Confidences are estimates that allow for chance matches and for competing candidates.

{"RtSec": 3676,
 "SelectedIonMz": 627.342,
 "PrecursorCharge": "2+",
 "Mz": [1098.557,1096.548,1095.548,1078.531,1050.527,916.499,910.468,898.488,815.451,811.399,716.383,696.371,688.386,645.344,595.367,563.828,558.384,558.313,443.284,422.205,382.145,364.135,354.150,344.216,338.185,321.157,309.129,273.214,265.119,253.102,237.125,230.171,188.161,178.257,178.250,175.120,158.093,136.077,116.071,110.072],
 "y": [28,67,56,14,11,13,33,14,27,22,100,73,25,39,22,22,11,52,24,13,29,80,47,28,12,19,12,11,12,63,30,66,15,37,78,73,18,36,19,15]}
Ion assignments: 716.383 [b5], 175.120 [y1], 696.371 [y6], 230.171 [intact tag], 558.313 [b3], 645.344 [b4], 136.077 [imm Y], 910.468 [y8], 237.125 [internal TY-CO], 344.216 [b1], 815.451 [b6], 688.386 [a5], 443.284 [b2], 811.399 [y7], 321.157 [y2-NH3], 158.093 [y1-NH3], 898.488 [b7-H2O], 916.499 [b7], 422.205 [y3-NH3], 338.185 [y2], 265.119 [internal TY]
Possible peptides:
  (tmt)-NVDSAVTYR, very high
Monoisotopic mass: 1252.6615 Da | Cleavages seen: 8 of 8 | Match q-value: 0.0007 | Source protein: Permease (Dhaf_0047, B8FY11) | Protein's organism: Desulfitobacterium hafniense | Measured neutral mass: 1252.669 Da | Order not shown by the fragments: none

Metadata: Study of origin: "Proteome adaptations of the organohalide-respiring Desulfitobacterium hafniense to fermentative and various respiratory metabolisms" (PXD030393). The sample comes from Desulfitobacterium hafniense DCB-2. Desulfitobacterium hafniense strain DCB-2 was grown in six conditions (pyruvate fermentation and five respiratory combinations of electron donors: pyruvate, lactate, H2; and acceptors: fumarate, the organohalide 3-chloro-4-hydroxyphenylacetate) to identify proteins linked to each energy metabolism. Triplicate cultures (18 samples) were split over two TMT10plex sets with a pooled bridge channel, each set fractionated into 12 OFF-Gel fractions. Experimental condition: strain: DCB-2; material: cells; extract: OFF-Gel peptide fraction; fraction: 08. Enzyme used for proteolysis: trypsin. Instrument and fragmentation method: Orbitrap Fusion Lumos, HCD.